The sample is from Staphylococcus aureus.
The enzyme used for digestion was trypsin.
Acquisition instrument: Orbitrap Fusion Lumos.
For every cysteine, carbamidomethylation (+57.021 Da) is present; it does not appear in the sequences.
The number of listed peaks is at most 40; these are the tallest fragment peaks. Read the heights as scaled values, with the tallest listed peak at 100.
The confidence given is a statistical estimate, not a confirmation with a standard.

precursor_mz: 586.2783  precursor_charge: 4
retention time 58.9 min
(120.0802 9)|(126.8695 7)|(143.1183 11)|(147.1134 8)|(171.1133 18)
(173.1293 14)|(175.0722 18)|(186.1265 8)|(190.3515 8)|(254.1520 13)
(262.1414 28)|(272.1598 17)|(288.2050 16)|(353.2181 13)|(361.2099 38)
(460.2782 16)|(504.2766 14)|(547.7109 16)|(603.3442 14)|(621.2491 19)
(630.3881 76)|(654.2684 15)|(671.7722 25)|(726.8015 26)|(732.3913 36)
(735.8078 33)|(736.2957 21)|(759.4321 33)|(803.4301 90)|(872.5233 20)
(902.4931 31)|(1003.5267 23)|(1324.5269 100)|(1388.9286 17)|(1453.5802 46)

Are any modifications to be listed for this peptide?
None to report.

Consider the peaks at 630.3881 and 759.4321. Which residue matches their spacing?
The two peaks differ by 129.0440; this matches glutamate (E), residue mass 129.0426.

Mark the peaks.
F immonium 120.0802
GL-CO internal 143.1183
y1 147.1134
GL internal 171.1133
a2 175.0722
y2 262.1414
y3 361.2099
y4 460.2782
b10++ 547.7109
b11++ 621.2491
y6 630.3881
b12++ 671.7722
b13-H2O++ 726.8015
b13++ 735.8078
y7 759.4321
y8 872.5233
b12-H2O 1324.5269
b13-NH3 1453.5802

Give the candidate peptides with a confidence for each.
  DSDDATHSHQFTQIEGLVVDK (prob. 0.99)

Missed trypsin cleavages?
No missed sites.

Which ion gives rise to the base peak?
Assignment for m/z 1324.5269: b12-H2O, i.e. the first 12 residues (DSDDATHSHQFT), charge 1+ after loss of water.

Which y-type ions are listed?
y1, y2, y3, y4, y6, y7 and y8.